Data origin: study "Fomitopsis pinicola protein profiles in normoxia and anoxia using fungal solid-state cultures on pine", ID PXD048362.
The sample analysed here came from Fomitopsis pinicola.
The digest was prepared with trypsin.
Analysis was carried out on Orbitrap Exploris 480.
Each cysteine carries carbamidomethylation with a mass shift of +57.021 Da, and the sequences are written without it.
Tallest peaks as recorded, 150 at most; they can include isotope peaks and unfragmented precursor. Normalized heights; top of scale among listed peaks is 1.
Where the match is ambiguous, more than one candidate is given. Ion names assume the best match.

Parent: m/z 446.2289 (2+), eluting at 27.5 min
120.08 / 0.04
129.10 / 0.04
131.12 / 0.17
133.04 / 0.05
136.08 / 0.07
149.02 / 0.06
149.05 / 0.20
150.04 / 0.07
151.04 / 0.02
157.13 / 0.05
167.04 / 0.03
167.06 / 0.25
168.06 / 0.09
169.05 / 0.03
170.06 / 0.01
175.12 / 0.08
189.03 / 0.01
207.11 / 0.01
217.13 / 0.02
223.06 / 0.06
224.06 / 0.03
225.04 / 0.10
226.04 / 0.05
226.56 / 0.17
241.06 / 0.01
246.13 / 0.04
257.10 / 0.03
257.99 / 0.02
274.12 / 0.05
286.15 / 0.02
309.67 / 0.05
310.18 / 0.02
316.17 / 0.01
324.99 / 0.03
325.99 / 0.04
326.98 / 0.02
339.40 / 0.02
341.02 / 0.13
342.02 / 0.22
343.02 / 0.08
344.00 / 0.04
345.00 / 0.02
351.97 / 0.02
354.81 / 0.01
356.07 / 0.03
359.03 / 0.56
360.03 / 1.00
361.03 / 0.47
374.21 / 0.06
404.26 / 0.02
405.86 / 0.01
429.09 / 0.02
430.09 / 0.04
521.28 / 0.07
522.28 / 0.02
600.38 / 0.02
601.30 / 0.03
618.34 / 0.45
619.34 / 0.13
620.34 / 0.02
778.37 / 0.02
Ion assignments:
ion	m/z
y1	175.12
y3	374.21
y4	521.28
y5	618.34
y5^2	309.67
y6	778.37
b2	274.12
y2-NH3	286.15
y5-NH3	601.30
a2	246.13
imm. F	120.08
imm. C(cam)	133.04
y5^2+i	310.18
y4+i	522.28
y5+i	619.34
y5+2i	620.34
Top candidate: ICPFAQR (98%)
PTMs: only the fixed ones | Calculated mass: 890.4433 Da | Source protein: Glutathione S-transferase C-terminal-like protein (FOMPIDRAFT_160129, S8ENV8) | Neutral mass: 890.443 Da